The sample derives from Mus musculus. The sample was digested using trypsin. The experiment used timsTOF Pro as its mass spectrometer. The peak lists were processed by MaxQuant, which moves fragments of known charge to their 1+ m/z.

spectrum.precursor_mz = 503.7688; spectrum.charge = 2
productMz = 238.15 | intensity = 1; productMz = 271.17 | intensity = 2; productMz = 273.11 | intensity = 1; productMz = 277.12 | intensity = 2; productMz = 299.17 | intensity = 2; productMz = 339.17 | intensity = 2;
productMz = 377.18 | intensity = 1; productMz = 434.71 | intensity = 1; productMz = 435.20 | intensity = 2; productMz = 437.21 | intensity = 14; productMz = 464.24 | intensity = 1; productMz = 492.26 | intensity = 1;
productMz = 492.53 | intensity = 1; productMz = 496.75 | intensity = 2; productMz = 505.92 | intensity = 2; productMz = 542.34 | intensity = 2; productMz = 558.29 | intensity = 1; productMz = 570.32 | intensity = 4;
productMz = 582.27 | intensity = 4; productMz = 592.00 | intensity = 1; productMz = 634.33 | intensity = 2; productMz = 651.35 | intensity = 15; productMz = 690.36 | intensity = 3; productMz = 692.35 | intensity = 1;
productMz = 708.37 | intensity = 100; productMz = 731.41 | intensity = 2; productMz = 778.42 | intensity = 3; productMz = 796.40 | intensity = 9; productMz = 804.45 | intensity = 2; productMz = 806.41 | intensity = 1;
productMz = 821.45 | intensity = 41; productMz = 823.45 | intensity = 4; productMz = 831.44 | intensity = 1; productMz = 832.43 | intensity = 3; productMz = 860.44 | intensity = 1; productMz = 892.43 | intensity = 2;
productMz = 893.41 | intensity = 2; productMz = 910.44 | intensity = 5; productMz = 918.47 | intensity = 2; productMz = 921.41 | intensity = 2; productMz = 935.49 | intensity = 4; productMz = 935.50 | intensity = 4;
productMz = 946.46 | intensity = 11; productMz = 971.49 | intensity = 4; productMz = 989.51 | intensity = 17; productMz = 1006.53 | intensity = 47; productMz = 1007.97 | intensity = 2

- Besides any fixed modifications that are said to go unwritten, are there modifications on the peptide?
  Yes, the peptide has hydroxyisobutyrylation on K5.

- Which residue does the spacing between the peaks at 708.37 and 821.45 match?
  The spacing of 113.08 matches leucine or isoleucine (L/I), whose residue mass is 113.08.

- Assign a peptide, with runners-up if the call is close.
  1. ANIGK[hydroxyisobutyryl]FDR	probable

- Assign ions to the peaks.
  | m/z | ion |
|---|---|
| 437.21 | y3 |
| 651.35 | y4 |
| 708.37 | y5 |
| 821.45 | y6 |
| 935.49 | y7 |
| 299.17 | b3 |
| 570.32 | b5 |
| 832.43 | b7 |
| 273.11 | y2-17 |
| 690.36 | y5-18 |
| 918.47 | y7-17 |
| 339.17 | b4-17 |
| 271.17 | a3 |
| 1006.53 | precursor |

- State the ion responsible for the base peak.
  Peak m/z 708.37 -> y5: the last 5 residues (GKFDR), charge 1+.

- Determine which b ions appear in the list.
  b3, b5 and b7.

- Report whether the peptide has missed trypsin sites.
  It has none.